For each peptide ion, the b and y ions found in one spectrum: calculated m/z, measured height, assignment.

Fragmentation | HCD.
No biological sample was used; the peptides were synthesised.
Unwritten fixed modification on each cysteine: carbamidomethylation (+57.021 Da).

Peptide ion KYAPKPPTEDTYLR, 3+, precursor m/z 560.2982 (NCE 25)
[
[292.166]=55 [b2]
[363.203]=55 [b3]
[546.272]=666 [y9^2]
[552.314]=55 [y4]
[588.350]=55 [b5]
[610.320]=55 [y10^2]
[658.846]=389 [y11^2]
[694.364]=666 [y12^2]
[775.896]=999 [y13^2]
[994.484]=55 [y8]
[1091.537]=278 [y9]
]

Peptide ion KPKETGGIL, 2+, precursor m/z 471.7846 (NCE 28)
[
[132.102]=659 [y1]
[226.155]=100 [b2]
[245.186]=90 [y2]
[349.695]=100 [b7^2]
[354.250]=30 [b3]
[406.237]=440 [b8^2]
[407.737]=30 [y8^2]
[483.293]=50 [b4]
[584.340]=50 [b5]
[641.362]=50 [b6]
[698.383]=809 [b7]
[717.414]=60 [y7]
[811.467]=999 [b8]
[814.467]=330 [y8]
]

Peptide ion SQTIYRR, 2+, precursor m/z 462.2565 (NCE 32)
[
[175.119]=999 [y1]
[216.098]=579 [b2]
[304.187]=50 [y4^2]
[317.146]=210 [b3]
[354.711]=90 [y5^2]
[418.741]=130 [y6^2]
[494.283]=110 [y3]
[607.367]=90 [y4]
[708.415]=230 [y5]
[749.394]=160 [b6]
]

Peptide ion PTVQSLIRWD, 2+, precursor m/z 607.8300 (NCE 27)
[
[134.045]=83 [y1]
[199.108]=749 [b2]
[298.176]=208 [b3]
[320.124]=125 [y2]
[395.216]=125 [y6^2]
[426.235]=291 [b4]
[448.272]=375 [b8^2]
[459.246]=42 [y7^2]
[476.225]=416 [y3]
[508.780]=42 [y8^2]
[513.267]=83 [b5]
[541.311]=166 [b9^2]
[589.309]=375 [y4]
[626.351]=83 [b6]
[702.393]=250 [y5]
[739.435]=83 [b7]
[789.425]=958 [y6]
[895.536]=166 [b8]
[917.484]=999 [y7]
[1016.552]=874 [y8]
[1117.600]=416 [y9]
]

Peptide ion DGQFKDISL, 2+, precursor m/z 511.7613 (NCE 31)
[
[132.102]=999 [y1]
[173.056]=210 [b2]
[219.134]=959 [y2]
[301.114]=410 [b3]
[448.183]=190 [b4]
[575.340]=220 [y5]
[576.278]=60 [b5]
[691.305]=779 [b6]
[722.408]=350 [y6]
[804.389]=500 [b7]
[891.421]=250 [b8]
]

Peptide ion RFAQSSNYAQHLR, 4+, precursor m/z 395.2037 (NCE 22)
[
[175.119]=135 [y1]
[252.140]=108 [b4^2]
[288.203]=135 [y2]
[304.177]=486 [b2]
[312.682]=135 [y5^2]
[330.170]=54 [y8^3]
[375.214]=810 [b3]
[394.214]=567 [y6^2]
[396.193]=27 [b7^2]
[425.262]=270 [y3]
[451.236]=621 [y7^2]
[494.752]=567 [y8^2]
[503.272]=405 [b4]
[538.268]=999 [y9^2]
[553.320]=216 [y4]
[590.305]=162 [b5]
[624.358]=486 [y5]
[787.421]=54 [y6]
]

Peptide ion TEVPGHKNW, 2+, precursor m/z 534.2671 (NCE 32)
[
[205.097]=50 [y1]
[231.098]=999 [b2]
[319.140]=20 [y2]
[330.166]=80 [b3]
[369.688]=250 [y6^2]
[419.222]=80 [y7^2]
[447.235]=60 [y3]
[584.294]=50 [y4]
[641.315]=50 [y5]
[738.368]=539 [y6]
[837.437]=80 [y7]
]

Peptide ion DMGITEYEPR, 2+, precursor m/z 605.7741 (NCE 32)
[
[175.119]=20 [y1]
[247.075]=310 [b2]
[272.172]=340 [y2]
[304.096]=649 [b3]
[397.688]=20 [y6^2]
[401.214]=50 [y3]
[417.180]=30 [b4]
[518.228]=20 [b5]
[564.278]=230 [y4]
[693.320]=180 [y5]
[794.368]=999 [y6]
[907.452]=80 [y7]
[964.473]=440 [y8]
]

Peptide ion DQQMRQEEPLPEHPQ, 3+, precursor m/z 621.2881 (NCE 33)
[
[147.076]=210 [y1]
[244.093]=360 [b2]
[244.129]=659 [y2]
[304.145]=110 [y5^2]
[330.150]=10 [b5^2]
[372.151]=90 [b3]
[381.188]=180 [y3]
[394.179]=40 [b6^2]
[409.214]=70 [y7^2]
[458.701]=60 [b7^2]
[503.192]=20 [b4]
[510.231]=30 [y4]
[523.222]=40 [b8^2]
[571.748]=20 [b9^2]
[607.283]=999 [y5]
[659.293]=80 [b5]
[680.336]=90 [y11^2]
[720.367]=100 [y6]
[745.856]=90 [y12^2]
[787.352]=70 [b6]
[809.886]=120 [y13^2]
[817.420]=460 [y7]
[916.394]=150 [b7]
[946.463]=30 [y8]
[1045.437]=300 [b8]
[1255.574]=20 [b10]
]

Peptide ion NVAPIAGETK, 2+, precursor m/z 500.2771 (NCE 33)
[
[147.113]=90 [y1]
[214.119]=709 [b2]
[248.160]=150 [y2]
[285.156]=240 [b3]
[358.203]=230 [y7^2]
[377.203]=10 [y3]
[393.721]=30 [y8^2]
[434.225]=170 [y4]
[505.262]=420 [y5]
[618.346]=160 [y6]
[715.398]=999 [y7]
[786.436]=819 [y8]
]